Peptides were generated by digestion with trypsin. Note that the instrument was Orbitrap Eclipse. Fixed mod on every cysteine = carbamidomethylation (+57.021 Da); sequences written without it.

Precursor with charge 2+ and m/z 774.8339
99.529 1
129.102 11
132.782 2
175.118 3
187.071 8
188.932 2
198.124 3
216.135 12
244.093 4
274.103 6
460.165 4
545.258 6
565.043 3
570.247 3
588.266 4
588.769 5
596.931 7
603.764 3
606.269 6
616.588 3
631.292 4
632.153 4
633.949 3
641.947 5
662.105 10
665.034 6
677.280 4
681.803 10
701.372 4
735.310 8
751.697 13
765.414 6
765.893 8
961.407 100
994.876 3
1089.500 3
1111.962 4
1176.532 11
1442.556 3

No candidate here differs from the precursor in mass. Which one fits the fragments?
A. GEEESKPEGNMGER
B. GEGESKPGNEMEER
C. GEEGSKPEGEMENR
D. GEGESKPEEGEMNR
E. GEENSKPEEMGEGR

D

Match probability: 99%
Peak annotations: y8 (961.407) | internal SK (216.135) | y10 (1176.532) | y12++ (681.803) | y6 (735.310) | b2 (187.071) | y9++ (545.258) | y5 (606.269) | internal GES (274.103) | y10++ (588.769) | b5 (460.165) | b6 (588.266) | b3 (244.093) | b6-H2O (570.247) | y9 (1089.500) | internal SK-H2O (198.124) | y1 (175.118)